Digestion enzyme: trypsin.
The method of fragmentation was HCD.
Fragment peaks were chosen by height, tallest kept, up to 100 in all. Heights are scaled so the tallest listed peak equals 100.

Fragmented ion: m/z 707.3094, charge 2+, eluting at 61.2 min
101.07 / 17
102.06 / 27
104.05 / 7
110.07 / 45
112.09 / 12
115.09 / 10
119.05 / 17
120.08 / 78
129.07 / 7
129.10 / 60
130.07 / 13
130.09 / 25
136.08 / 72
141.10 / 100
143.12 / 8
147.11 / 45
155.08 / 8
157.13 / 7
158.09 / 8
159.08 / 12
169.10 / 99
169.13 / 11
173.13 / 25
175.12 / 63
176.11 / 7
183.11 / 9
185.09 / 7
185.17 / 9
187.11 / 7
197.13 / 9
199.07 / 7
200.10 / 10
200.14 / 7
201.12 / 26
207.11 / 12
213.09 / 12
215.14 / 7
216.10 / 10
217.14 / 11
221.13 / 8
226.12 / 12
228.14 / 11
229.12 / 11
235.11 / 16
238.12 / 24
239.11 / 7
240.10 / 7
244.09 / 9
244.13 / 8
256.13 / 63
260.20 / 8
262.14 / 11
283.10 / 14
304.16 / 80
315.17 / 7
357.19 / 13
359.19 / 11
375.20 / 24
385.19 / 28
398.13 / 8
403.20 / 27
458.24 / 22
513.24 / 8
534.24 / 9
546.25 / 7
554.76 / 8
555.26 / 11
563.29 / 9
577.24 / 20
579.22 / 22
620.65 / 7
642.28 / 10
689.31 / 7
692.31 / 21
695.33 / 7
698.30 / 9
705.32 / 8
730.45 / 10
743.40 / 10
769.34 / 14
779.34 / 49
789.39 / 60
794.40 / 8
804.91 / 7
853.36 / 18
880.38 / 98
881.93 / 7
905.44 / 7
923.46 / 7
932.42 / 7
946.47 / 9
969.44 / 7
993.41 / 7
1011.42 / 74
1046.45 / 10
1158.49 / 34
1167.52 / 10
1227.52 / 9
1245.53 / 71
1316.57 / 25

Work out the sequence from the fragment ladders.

The precursor m/z of 707.3094 at charge 2+ translates to a neutral mass of 1412.604 Da.

y ladder from the C-terminus, baseline water + proton = 19.018:
y1 175.12: +156.10 = R
y2 304.16: +129.04 = E
y4 579.22: +275.06 = a gap consistent with C(+57.02) + D
y5 692.31: +113.09 = L/I
y6 779.34: +87.03 = S
y7 880.38: +101.04 = T
y8 1011.42: +131.04 = M
y9 1158.49: +147.07 = F
y10 1245.53: +87.04 = S
y11 1316.57: +71.04 = A
Intact peptide (MH+) less the final y ion: 97.04 = P

From the N-terminus, the b series, with one proton (1.007) as its origin:
b2 169.10: +168.09 = a gap consistent with A + P
b3 256.13: +87.03 = S
b4 403.20: +147.07 = F
b5 534.24: +131.04 = M

Putting the steps together: PASFMTSL<gap 275.06>ER. This is not a full sequence. Mass does not tell L from I, so L stands for either.

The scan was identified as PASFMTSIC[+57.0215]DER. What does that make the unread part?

275.06: C[+57.0215]D, 275.058 by calculation
Its calculated mass is 1412.606 Da, and the precursor gives 1412.604.

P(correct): 0.99
Fragment annotation: 141.10 a(2); 169.10 b(2); 880.38 y(7); 304.16 y(2); 120.08 immonium F; 1011.42 y(8); 1245.53 y(10); 256.13 b(3); 175.12 y(1); 779.34 y(6); 1158.49 y(9); 385.19 b(4)-H2O; 403.20 b(4); 102.06 immonium E; 201.12 int(SI); 1316.57 y(11); 173.13 int(SI-CO); 375.20 a(4); 238.12 b(3)-H2O; 579.22 y(4); 692.31 y(5); 235.11 int(SF); 207.11 int(SF-CO); 112.09 immonium R-NH3; 159.08 int(AS); 228.14 a(3); 183.11 int(SI-H2O); 698.30 precursor-H2O++; 534.24 b(5); 1227.52 y(10)-H2O; 158.09 y(1)-NH3; 104.05 immonium M; 993.41 y(8)-H2O